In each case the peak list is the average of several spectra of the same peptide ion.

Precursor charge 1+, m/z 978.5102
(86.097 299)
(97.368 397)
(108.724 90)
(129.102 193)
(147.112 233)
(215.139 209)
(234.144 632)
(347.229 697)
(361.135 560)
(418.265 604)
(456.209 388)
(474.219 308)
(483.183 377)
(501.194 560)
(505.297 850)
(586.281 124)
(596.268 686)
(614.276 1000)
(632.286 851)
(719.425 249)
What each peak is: 147.112 y1 | 234.144 y2 | 347.229 y3 | 418.265 y4 | 505.297 y5 | 719.425 y7 | 361.135 b4 | 474.219 b5 | 632.286 b7 | 129.102 y1-H2O | 456.209 b5-H2O | 614.276 b7-H2O | 215.139 int. TL | 86.097 imm L/I
Likeliest peptide: SGDTLSAISK
How sure: 0.99
Mods: none
Bond coverage: 7 of 9
From protein: Potassium binding protein Kbp (kbp, P0ADE6)
Order taken from the database: S1-D3

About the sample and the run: Species of origin: Escherichia coli. Tandem mass spectra were obtained by HCD.